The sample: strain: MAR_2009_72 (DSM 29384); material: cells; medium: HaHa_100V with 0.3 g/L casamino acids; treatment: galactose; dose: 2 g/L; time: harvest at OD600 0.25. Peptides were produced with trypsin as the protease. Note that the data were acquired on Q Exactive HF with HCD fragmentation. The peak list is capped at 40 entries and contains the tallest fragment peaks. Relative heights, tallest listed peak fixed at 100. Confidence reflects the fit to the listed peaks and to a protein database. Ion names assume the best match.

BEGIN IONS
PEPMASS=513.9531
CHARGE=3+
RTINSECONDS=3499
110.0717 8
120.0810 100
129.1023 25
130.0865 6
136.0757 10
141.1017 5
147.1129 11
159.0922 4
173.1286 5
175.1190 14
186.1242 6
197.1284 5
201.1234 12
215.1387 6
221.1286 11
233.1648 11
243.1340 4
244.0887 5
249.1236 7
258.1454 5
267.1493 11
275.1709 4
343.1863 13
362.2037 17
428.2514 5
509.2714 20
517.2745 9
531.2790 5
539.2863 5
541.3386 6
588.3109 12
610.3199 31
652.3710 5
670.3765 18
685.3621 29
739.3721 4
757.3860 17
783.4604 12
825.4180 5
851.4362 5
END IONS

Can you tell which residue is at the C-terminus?
K = lysine.

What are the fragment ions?
120.0810 → immonium F
129.1023 → y1-H2O
130.0865 → y1-NH3
141.1017 → b3-H2O 2+
147.1129 → y1
186.1242 → internal-GK
215.1387 → internal-EL-CO
221.1286 → internal-FT-CO
243.1340 → internal-EL
249.1236 → internal-FT
258.1454 → y2-NH3
275.1709 → y2
362.2037 → y3
428.2514 → b4
509.2714 → y4
541.3386 → b5
610.3199 → y5
652.3710 → b6-H2O
670.3765 → b6
739.3721 → y6-H2O
757.3860 → y6
783.4604 → b7

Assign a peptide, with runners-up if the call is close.
  LGKELELFTFSQK - 99%

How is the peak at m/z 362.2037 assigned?
m/z: 362.2037 | Ion: y3 | Description: the last 3 residues (SQK), charge 1+